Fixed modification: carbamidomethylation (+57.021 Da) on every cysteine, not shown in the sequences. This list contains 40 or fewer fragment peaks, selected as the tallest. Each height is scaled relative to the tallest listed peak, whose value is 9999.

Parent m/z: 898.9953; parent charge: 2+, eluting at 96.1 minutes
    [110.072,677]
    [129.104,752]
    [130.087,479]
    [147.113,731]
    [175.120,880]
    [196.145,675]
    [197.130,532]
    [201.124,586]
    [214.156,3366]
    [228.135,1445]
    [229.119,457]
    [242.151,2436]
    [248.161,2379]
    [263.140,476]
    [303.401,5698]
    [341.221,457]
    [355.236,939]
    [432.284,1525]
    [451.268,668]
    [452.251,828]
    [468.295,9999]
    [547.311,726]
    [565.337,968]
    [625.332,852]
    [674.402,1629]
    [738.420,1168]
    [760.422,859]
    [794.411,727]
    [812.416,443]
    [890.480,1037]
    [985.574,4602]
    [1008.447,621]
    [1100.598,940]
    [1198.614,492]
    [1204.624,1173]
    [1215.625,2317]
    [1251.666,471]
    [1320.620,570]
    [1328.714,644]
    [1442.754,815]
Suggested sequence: QILNIDDPKNVDAITK [99%]
Modified residues: none
Calculated mass: 1795.9680 Da
Protein: Mitochondrial import inner membrane translocase subunit Tim16 (blp, Q9VF08)
Position in protein: 63-78
Organism: Drosophila melanogaster
Observed mass: 1795.976 Da
Order not fixed by the main ion series: Q1-I2, P8-K9, N10-V11, A13-I14
Assignments:
ion	m/z
y9	985.574
a2	214.156
b2	242.151
y2	248.161
y11	1215.625
y4	432.284
internal LN	228.135
prec-17^2+	890.480
b5-17	565.337
y10	1100.598
b3	355.236
y7	760.422
internal PKNVDA	625.332
b4-17	452.251
y13	1442.754
y1-18	129.104
y1	147.113
b7-18	794.411
y5	547.311
b4-18	451.268
y12	1328.714
internal ID-28	201.124
y1-17	130.087
internal ID	229.119
internal ILN	341.221
b7	812.416

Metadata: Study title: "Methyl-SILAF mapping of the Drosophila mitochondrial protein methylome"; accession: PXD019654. Sample origin: Drosophila melanogaster. Peptides were generated by digestion with trypsin. Fragmentation method: HCD.